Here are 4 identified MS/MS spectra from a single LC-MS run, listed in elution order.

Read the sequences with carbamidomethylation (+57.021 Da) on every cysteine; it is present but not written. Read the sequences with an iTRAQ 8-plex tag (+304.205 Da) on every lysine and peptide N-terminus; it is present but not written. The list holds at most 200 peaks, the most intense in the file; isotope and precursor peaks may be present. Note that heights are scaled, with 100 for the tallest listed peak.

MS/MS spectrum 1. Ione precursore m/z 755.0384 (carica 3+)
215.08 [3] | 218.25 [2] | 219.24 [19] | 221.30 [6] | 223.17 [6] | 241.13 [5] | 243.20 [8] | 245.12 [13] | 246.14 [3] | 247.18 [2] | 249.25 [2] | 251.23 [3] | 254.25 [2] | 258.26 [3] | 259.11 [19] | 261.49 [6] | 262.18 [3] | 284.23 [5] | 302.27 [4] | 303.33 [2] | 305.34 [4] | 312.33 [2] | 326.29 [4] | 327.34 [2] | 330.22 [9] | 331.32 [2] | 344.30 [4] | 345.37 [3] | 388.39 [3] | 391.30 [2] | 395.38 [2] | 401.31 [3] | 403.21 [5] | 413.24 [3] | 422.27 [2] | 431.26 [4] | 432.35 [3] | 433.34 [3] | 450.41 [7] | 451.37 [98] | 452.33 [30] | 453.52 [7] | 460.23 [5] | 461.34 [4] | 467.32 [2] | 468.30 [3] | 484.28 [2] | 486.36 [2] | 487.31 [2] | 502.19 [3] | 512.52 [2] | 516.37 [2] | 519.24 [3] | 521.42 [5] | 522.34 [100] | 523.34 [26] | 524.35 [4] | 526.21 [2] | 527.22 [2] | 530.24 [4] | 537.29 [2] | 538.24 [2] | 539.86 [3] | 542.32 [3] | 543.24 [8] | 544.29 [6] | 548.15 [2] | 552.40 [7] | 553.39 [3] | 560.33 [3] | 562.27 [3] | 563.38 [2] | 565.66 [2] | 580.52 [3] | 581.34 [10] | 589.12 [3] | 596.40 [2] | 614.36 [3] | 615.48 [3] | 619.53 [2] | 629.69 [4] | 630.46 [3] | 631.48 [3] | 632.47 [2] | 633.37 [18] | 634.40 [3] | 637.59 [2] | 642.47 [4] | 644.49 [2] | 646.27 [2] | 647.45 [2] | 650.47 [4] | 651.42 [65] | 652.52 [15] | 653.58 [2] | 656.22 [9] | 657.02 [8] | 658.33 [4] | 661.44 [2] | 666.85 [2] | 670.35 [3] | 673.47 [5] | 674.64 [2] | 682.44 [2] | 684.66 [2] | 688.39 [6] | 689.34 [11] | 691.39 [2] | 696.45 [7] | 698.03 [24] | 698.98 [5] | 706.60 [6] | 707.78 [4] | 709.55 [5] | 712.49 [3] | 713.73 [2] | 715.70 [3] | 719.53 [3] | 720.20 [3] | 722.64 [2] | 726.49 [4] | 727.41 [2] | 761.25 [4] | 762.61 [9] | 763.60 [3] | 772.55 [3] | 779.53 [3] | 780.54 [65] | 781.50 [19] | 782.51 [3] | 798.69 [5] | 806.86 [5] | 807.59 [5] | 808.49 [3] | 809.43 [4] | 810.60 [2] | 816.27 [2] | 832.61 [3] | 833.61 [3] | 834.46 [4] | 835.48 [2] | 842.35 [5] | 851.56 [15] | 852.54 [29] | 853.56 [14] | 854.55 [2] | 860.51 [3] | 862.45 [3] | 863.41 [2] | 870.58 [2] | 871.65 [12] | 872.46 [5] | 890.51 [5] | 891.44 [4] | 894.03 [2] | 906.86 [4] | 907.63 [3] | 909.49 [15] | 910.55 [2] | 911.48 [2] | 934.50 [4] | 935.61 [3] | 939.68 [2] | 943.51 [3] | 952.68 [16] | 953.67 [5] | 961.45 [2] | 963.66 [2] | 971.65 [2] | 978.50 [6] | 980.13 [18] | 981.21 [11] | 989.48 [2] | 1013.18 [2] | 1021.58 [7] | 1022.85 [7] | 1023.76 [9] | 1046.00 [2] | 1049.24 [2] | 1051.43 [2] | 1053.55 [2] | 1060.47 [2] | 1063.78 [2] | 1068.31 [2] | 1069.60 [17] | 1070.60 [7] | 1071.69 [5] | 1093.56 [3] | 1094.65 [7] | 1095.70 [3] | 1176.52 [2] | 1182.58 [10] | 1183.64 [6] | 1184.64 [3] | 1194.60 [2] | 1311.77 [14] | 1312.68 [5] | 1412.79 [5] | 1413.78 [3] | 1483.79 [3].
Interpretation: M(ox)EDGVGCLETAEEAK
Confidence: firm
Close rivals: none in contention
Elemental formula: C79[13C]14H155N23[15N]2O35S2
Theoretical neutral mass: 2262.0969 Da
Cleavages seen: 12 of 14
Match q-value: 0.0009
Annotation: y_1 at 451.37, y_2 at 522.34, y_3 at 651.42, y_4 at 780.54, y_5 at 851.56, y_6 at 952.68, b_2 at 581.34, b_3 at 696.45, b_5 at 852.54, b_6 at 909.49, b_7 at 1069.60, b_8 at 1182.58, b_9 at 1311.77, b_9(2+) at 656.22, b_10 at 1412.79, b_11 at 1483.79, b_13(2+) at 871.65, y_3-H2O at 633.37, y_4-H2O at 762.61, b_10-H2O(2+) or y_10-NH3(2+) at 698.03, y_2 iso1 at 523.34, y_3 iso1 at 652.52, y_4-H2O iso1 at 763.60, y_4 iso1 at 781.50, b_5 iso1 at 853.56, b_6 iso1 at 910.55, y_6 iso1 at 953.67, b_7 iso1 at 1070.60, b_8 iso1 at 1183.64, b_9 iso1 at 1312.68, b_10 iso1 at 1413.78

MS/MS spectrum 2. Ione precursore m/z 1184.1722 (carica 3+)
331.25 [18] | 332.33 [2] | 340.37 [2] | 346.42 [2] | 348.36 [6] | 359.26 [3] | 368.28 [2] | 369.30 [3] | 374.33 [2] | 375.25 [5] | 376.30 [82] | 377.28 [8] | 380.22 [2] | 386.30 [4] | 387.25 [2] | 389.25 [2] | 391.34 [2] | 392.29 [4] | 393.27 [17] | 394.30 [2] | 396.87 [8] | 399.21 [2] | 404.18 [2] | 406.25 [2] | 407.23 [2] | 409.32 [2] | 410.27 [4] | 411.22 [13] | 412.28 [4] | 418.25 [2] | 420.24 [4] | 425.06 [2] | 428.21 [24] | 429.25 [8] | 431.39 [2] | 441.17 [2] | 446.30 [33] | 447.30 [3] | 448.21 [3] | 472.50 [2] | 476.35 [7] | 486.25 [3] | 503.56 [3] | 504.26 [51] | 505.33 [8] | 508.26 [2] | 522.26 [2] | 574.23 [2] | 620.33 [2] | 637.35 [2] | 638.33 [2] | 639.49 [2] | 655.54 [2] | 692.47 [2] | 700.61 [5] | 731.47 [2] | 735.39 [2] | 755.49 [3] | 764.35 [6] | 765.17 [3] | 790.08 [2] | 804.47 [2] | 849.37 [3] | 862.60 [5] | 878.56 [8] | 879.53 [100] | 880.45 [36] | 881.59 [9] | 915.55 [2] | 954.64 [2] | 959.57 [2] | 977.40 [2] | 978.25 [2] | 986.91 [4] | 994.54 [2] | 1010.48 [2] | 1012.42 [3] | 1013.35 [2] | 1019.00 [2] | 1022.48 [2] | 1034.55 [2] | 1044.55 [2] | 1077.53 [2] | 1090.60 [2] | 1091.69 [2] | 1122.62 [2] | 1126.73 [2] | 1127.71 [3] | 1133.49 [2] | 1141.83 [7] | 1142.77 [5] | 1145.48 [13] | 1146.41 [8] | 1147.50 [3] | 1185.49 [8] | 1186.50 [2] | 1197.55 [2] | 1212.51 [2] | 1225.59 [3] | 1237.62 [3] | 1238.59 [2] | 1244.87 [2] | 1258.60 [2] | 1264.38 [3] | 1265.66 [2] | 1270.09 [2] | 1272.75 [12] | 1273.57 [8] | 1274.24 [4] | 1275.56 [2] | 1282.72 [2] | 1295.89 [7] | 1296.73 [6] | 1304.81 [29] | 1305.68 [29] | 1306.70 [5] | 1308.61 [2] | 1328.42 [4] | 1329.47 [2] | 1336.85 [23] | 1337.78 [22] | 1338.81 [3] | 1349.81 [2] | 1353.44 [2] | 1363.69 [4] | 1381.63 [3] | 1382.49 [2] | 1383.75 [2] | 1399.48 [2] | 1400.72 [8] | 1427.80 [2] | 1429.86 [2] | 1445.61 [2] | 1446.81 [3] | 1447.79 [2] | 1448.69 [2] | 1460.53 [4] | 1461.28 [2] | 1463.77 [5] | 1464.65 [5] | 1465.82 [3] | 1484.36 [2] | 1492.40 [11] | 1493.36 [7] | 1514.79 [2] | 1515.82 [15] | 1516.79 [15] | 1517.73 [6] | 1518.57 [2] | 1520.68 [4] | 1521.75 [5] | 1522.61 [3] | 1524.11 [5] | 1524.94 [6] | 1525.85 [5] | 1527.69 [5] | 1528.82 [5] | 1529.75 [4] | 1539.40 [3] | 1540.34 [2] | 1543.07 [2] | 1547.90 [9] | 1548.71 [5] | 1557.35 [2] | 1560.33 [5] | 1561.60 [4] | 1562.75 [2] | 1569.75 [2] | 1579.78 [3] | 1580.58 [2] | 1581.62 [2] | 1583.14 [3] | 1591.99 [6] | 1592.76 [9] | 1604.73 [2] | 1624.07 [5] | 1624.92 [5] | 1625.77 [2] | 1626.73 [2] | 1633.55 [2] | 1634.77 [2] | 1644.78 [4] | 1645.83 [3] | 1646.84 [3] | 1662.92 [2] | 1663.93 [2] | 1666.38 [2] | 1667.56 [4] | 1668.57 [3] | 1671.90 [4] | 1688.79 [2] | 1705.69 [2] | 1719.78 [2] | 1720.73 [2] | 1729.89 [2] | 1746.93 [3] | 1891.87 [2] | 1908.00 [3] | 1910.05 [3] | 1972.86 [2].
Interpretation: AQPYDPNFYDETYDYGGFTM(ox)M(ox)FDDRR
Confidence: good
Close rivals: none in contention
Elemental formula: C151[13C]7H216N37[15N]O52S2
Theoretical neutral mass: 3549.5072 Da
Cleavages seen: 12 of 25
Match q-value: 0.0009
Annotation: y_2 at 331.25, y_3 at 446.30, y_12 at 1527.69, y_21(2+) at 1336.85, y_24(2+) at 1524.11, b_1 at 376.30, b_2 at 504.26, b_5 at 879.53, b_7 at 1090.60, b_8 at 1237.62, b_9 at 1400.72, b_10 at 1515.82, b_11 at 1644.78, b_25(2+) at 1688.79, a_1 at 348.36, a_2 at 476.35, y_6(2+) or y_3-H2O at 428.21, b_1 iso1 at 377.28, y_3 iso1 at 447.30, b_2 iso1 at 505.33, b_5 iso1 at 880.45, b_7 iso1 at 1091.69, b_8 iso1 at 1238.59, b_10 iso1 at 1516.79, y_12 iso1 at 1528.82, b_11 iso1 at 1645.83

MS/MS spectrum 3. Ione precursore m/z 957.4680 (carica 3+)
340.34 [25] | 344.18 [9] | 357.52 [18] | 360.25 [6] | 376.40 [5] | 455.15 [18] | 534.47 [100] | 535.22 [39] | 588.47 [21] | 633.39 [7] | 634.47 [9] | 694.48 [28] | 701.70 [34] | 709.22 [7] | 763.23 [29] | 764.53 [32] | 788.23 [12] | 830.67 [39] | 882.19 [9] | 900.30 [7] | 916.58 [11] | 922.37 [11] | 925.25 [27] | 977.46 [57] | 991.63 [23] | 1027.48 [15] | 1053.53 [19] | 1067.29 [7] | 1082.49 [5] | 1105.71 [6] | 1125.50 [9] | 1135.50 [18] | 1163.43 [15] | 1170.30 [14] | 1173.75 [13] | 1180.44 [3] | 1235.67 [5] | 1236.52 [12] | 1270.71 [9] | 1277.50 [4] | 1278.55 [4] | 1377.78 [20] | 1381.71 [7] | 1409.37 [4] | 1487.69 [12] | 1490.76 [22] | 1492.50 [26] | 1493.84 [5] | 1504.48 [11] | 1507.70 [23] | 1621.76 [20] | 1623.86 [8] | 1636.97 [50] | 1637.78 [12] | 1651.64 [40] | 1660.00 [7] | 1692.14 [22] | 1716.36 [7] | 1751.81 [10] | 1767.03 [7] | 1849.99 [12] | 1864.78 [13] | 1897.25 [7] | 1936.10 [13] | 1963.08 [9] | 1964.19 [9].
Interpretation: ALVLELCCNDESGEDVEVPYVR
Confidence: good
Close rivals: none in contention
Elemental formula: C115[13C]7H196N31[15N]O43S2
Theoretical neutral mass: 2869.3781 Da
Cleavages seen: 9 of 21
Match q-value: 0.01
Annotation: y_4 at 534.47, y_5 at 633.39, y_9 at 1105.71, y_13 at 1493.84, b_1 at 376.40, b_3 at 588.47, b_4 at 701.70, b_5 at 830.67, b_9 at 1377.78, b_11 at 1621.76, a_8 at 1235.67

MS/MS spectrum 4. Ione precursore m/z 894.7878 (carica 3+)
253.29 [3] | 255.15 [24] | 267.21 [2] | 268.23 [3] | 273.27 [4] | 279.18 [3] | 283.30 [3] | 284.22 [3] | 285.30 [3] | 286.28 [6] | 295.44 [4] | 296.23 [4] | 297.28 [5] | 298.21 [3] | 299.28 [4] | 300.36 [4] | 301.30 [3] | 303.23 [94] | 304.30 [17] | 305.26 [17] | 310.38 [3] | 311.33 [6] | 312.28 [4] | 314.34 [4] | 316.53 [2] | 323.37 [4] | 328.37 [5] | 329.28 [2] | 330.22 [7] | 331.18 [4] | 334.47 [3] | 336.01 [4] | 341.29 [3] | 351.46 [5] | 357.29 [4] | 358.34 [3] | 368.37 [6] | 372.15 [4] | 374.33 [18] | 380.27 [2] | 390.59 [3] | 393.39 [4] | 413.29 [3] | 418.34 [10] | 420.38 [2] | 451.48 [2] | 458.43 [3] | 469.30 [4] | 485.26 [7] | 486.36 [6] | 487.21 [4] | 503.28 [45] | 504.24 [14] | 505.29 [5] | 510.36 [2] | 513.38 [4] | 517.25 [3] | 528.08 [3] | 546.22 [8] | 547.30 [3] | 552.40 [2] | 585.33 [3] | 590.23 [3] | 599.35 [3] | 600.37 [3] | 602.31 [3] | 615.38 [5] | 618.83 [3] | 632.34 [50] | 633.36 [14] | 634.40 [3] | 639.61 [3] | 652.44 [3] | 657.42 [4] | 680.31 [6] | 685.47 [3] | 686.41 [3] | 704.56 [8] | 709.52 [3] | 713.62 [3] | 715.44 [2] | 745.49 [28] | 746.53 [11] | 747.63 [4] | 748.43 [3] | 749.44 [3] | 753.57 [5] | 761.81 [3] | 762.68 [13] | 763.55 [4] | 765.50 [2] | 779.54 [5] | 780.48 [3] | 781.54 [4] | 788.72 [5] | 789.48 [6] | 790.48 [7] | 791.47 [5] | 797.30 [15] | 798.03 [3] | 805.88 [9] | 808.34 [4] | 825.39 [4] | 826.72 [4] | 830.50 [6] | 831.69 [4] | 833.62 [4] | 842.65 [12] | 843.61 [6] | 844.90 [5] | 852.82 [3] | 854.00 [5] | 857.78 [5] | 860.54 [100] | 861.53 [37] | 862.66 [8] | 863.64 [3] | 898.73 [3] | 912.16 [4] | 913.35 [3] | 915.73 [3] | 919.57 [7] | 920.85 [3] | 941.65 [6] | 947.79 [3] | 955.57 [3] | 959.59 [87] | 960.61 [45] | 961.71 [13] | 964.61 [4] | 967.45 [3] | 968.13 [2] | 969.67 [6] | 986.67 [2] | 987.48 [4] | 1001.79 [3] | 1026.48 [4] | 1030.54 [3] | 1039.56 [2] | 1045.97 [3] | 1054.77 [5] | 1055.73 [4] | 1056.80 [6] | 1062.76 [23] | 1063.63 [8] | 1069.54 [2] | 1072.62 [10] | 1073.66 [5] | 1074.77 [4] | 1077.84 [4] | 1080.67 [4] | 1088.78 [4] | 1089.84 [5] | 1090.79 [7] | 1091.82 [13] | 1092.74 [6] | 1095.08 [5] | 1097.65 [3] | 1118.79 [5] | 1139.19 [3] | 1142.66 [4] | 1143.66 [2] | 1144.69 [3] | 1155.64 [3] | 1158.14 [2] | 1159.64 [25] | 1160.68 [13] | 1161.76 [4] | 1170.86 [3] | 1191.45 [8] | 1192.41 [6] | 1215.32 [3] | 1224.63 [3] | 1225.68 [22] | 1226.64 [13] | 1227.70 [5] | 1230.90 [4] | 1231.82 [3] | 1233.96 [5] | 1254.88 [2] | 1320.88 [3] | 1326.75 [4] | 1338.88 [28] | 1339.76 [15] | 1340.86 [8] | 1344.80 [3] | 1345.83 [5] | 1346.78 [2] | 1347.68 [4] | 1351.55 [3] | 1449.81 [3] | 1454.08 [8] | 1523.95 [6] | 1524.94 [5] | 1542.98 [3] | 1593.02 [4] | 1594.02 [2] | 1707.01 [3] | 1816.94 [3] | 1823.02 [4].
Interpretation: LQSAENDYINASLVDIEEAQR
Confidence: firm
Close rivals: none in contention
Elemental formula: C107[13C]7H184N31[15N]O42
Theoretical neutral mass: 2681.3451 Da
Cleavages seen: 15 of 20
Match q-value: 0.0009
Annotation: y_2 at 303.23, y_3 at 374.33, y_4 at 503.28, y_5 at 632.34, y_6 at 745.49, y_7 at 860.54, y_8 at 959.59, y_9 at 1072.62, y_10 at 1159.64, y_12 at 1344.80, b_1 at 418.34, b_4 at 704.56, b_5 at 833.62, b_7 at 1062.76, b_8 at 1225.68, b_9 at 1338.88, b_11(2+) at 762.68, b_12(2+) at 805.88, b_14 at 1823.02, y_4 iso1 at 504.24, y_5 iso1 at 633.36, y_6 iso1 at 746.53, y_7 iso1 at 861.53, y_8 iso1 at 960.61, b_7 iso1 at 1063.63, y_9 iso1 at 1073.66, y_10 iso1 at 1160.68, b_8 iso1 at 1226.64, b_9 iso1 at 1339.76

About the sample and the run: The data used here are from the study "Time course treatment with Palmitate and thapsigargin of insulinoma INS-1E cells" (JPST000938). In terms of species, the sample is from Rattus rattus. Cleaved with trypsin. The instrument in this experiment was LTQ Orbitrap Velos; ions were fragmented by CID. Fragments were measured at unit resolution, so match them within 0.5 m/z.